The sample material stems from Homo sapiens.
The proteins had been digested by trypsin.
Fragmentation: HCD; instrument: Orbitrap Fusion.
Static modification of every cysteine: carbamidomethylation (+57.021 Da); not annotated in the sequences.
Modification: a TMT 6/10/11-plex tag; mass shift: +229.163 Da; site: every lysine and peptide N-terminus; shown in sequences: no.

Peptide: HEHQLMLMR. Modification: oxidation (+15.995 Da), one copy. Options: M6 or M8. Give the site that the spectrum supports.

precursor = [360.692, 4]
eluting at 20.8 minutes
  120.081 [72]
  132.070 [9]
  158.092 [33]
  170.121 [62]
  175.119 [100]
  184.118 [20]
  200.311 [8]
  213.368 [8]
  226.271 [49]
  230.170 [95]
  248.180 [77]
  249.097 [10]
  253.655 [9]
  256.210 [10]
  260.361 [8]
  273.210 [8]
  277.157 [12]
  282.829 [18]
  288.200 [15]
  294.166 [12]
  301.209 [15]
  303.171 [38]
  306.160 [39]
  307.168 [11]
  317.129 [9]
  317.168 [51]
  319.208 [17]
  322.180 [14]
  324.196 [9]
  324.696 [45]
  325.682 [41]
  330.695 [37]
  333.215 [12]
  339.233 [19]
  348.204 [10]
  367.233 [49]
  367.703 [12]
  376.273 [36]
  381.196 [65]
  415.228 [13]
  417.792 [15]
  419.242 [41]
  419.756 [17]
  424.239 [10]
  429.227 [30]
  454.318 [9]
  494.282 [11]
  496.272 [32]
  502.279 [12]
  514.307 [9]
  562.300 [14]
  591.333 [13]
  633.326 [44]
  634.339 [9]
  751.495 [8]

y2 at 306.160 and y3 at 419.242 can be explained by M6 but not by M8. The site is M6, that is, HEHQLM[+15.9949]LMR.

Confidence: 99%
Interpreted peaks: 158.092 -> y1-NH3, 175.119 -> y1, 184.118 -> b1²⁺, 230.170 -> cleaved tag, 306.160 -> y2, 317.168 -> b3²⁺, 339.233 -> a1, 367.233 -> b1, 381.196 -> b4²⁺, 419.242 -> y3, 429.227 -> b5-NH3²⁺, 496.272 -> b2, 502.279 -> y4-CH4SO, 633.326 -> b3